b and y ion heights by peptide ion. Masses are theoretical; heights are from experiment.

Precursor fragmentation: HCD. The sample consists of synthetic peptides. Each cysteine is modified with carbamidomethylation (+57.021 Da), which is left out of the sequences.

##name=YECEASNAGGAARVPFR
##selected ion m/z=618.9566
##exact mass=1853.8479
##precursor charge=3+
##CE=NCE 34
175.119,12 y1+ / 293.113,19 b2+
419.240,9 y3+ / 437.256,2 y8++
453.144,6 b3+ / 465.767,8 y9++
501.286,10 y10++ / 518.309,3 y4+
558.307,15 y11++ / 601.823,47 y12++
637.342,75 y13++ / 701.863,51 y14++
781.878,100 y15++ / 846.400,17 y16++
930.527,1 y9+

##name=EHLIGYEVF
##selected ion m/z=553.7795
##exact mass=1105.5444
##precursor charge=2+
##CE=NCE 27
166.086,68 y1+ / 265.155,18 y2+
267.109,5 b2+ / 380.193,13 b3+
421.706,7 b7++ / 471.240,1 b8++
493.277,11 b4+ / 550.298,8 b5+
713.362,21 b6+ / 842.404,100 b7+
941.473,44 b8+

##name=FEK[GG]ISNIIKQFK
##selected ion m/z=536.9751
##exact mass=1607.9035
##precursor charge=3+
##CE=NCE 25
147.113,4 y1+ / 275.671,1 y4++
277.118,25 b2+ / 294.181,3 y2+
332.213,8 y5++ / 388.755,5 y6++
417.211,2 b6++ / 422.240,5 y3+
445.777,3 y7++ / 473.753,4 b7++
489.293,17 y8++ / 519.256,14 b3+
530.295,2 b8++ / 545.835,42 y9++
550.335,20 y4+ / 632.340,6 b4+
663.419,26 y5+ / 666.904,100 y10++
719.372,2 b5+ / 731.425,30 y11++
776.503,3 y6+ / 833.415,10 b6+
890.546,1 y7+ / 946.499,7 b7+
977.578,4 y8+ / 1059.583,1 b8+

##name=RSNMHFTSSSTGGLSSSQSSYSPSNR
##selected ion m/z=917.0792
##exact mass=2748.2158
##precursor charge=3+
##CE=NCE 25
437.703,12 b7++ / 473.247,100 y4+
560.279,75 y5+ / 618.775,12 b11++
626.283,25 b5+ / 647.286,25 b12++
675.796,88 b13++ / 723.342,38 y6+
732.338,88 b14++ / 773.351,25 b6+
775.854,62 b15++ / 810.374,75 y7+
819.370,25 b16++ / 862.886,25 b17++
897.406,88 y8+ / 926.916,50 b18++
970.432,50 b19++ / 1013.948,12 b20++
1025.465,25 y9+ / 1095.479,38 b21++
1112.497,50 y10+ / 1131.007,12 y22++
1138.995,50 b22++ / 1199.529,50 y11+
1286.561,75 y12+ / 1513.688,12 y15+

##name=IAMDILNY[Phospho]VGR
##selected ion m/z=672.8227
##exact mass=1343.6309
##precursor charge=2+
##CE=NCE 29
175.119,5 y1+ / 185.128,35 b2+
232.140,9 y2+ / 316.169,2 b3+
331.209,10 y3+ / 431.196,33 b4+
457.728,4 y7++ / 544.280,13 b5+
574.238,12 y4+ / 580.762,13 y9++
688.281,58 y5+ / 801.365,100 y6+
914.450,32 y7+ / 1029.476,51 y8+
1160.517,38 y9+ / 1231.554,18 y10+

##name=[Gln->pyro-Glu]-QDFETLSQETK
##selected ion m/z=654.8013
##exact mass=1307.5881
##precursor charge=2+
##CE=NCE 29
147.113,18 y1+ / 227.066,2 b2+
248.160,20 y2+ / 374.135,25 b3+
377.203,9 y3+ / 503.177,11 b4+
505.262,12 y4+ / 592.294,100 y5+
604.225,21 b5+ / 705.378,46 y6+
717.309,3 b6+ / 806.425,61 y7+
935.468,13 y8+

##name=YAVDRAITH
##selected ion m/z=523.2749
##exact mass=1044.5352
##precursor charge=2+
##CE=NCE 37
156.077,100 y1+ / 235.108,18 b2+
257.124,24 y2+ / 299.177,2 y5++
334.176,2 b3+ / 370.208,1 y3+
406.225,5 y7++ / 441.246,2 y4+
441.743,6 y8++ / 597.347,7 y5+
605.304,13 b5+ / 676.341,15 b6+
712.374,14 y6+ / 789.425,18 b7+
811.442,31 y7+ / 882.479,29 y8+
890.473,17 b8+

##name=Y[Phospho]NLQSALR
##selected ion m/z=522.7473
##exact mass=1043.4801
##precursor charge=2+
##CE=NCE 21
175.119,26 y1+ / 288.203,24 y2+
344.211,5 y6++ / 358.080,84 b2+
359.240,22 y3+ / 401.233,5 y7++
446.272,100 y4+ / 471.164,61 b3+
574.331,83 y5+ / 599.223,20 b4+
686.255,5 b5+ / 687.415,70 y6+
757.292,4 b6+ / 801.458,6 y7+
870.376,8 b7+

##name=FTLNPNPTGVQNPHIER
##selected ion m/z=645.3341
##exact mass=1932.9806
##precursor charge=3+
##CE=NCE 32
175.119,13 y1+ / 249.123,28 b2+
277.656,4 y4++ / 304.162,12 y2+
326.182,7 y5++ / 362.207,2 b3+
383.204,2 y6++ / 417.246,9 y3+
447.233,4 y7++ / 476.250,10 b4+
496.767,3 y8++ / 525.278,11 y9++
554.305,5 y4+ / 573.303,2 b5+
575.802,9 y10++ / 624.328,100 y11++
651.357,40 y5+ / 681.350,11 y12++
687.346,4 b6+ / 729.876,37 y13++
765.400,21 y6+ / 786.898,4 y14++
893.459,23 y7+ / 942.468,1 b9+
992.527,5 y8+ / 1049.549,19 y9+
1150.596,9 y10+ / 1247.649,32 y11+
1361.692,2 y12+

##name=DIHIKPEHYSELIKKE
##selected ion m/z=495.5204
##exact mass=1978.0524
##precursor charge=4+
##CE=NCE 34
148.060,42 y1+ / 229.118,17 b2+
240.134,3 b4++ / 259.171,19 y4++
276.155,100 y2+ / 315.713,36 y5++
366.177,97 b3+ / 380.234,3 y6++
382.877,14 y9+++ / 404.250,81 y3+
407.540,11 b10+++ / 423.750,8 y7++
450.554,8 b11+++ / 458.242,17 y11+++
479.261,25 b4+ / 485.759,33 b8++
488.249,6 b12+++ / 500.940,11 y12+++
505.282,22 y8++ / 517.334,44 y4+
538.635,11 y13+++ / 567.291,17 b9++
573.811,22 y9++ / 584.321,83 y14+++
607.356,3 b5+ / 610.807,17 b10++
630.419,14 y5+ / 638.333,6 y10++
675.328,42 b11++ / 686.859,39 y11++
731.870,11 b12++ / 750.906,11 y12++
759.461,6 y6+ / 807.448,3 y13++
846.493,11 y7+ / 1009.556,6 y8+

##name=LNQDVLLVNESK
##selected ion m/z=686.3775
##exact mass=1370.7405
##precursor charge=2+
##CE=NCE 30
147.113,11 y1+ / 228.134,39 b2+
234.145,26 y2+ / 356.193,12 b3+
363.187,11 y3+ / 471.220,16 b4+
477.230,57 y4+ / 576.299,64 y5+
629.836,8 y11++ / 683.372,7 b6+
689.383,75 y6+ / 802.467,100 y7+
901.535,39 y8+ / 1016.562,52 y9+
1144.621,30 y10+ / 1258.664,7 y11+

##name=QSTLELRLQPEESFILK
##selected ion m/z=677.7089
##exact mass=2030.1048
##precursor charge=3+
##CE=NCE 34
147.113,100 y1+ / 187.144,20 y3++
216.098,24 b2+ / 260.197,85 y2+
373.281,15 y3+ / 481.763,26 y8++
607.381,13 y5+ / 680.385,26 y11++
736.424,26 y6+ / 736.927,72 y12++
801.448,78 y13++ / 857.991,41 y14++
865.467,17 y7+ / 886.465,11 b15++
908.514,41 y15++ / 941.541,22 b8+
952.030,24 y16++ / 962.519,70 y8+
1069.600,11 b9+

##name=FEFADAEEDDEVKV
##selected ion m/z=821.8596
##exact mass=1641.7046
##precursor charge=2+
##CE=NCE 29
246.181,27 y2+ / 277.118,100 b2+
345.250,6 y3+ / 424.187,31 b3+
474.292,3 y4+ / 495.224,5 b4+
589.319,6 y5+ / 610.251,7 b5+
683.804,7 y12++ / 704.346,9 y6+
833.389,19 y7+ / 962.431,28 y8+
1033.468,33 y9+ / 1148.495,54 y10+
1219.532,43 y11+ / 1366.601,53 y12+